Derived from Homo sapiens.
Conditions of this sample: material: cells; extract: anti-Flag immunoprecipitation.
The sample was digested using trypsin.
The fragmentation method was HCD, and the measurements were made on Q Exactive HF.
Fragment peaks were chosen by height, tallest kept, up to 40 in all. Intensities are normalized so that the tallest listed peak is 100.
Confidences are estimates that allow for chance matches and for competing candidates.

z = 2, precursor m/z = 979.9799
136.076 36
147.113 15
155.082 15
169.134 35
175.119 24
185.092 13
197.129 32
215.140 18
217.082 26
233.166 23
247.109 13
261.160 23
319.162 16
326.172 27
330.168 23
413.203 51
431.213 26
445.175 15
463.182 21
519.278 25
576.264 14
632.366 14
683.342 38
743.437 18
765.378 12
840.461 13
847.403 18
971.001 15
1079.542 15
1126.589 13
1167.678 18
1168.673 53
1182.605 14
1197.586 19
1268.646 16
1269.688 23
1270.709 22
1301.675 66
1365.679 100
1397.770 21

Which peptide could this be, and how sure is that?
TDITYPAGFM[+15.9949]DVISID[+57.0215]K
Confidence in the match: very likely
Alternative assignments: n/a

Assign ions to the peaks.
136.08,imm(Y)
147.11,y1
197.13,int IT-H2O
215.14,int IT
217.08,b2
319.16,y2
330.17,b3
413.20,b4-H2O
431.21,b4
519.28,y4
576.26,b5-H2O
632.37,y5
683.34,y12++
1197.59,y10
1301.68,y12-CH4SO
1365.68,y12

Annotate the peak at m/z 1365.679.
Ion: y12. m/z: 1365.679. Corresponds to the last 12 residues (PAGFMDVISIDK), charge 1+.

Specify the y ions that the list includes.
y1, y2, y4, y5, y10 and y12.

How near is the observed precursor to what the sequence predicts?
The m/z calculates to 979.9744, so the error is +5.6 ppm.

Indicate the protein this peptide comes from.
Small ribosomal subunit protein eS4, X isoform (RPS4X, P62701), residues 78 to 94.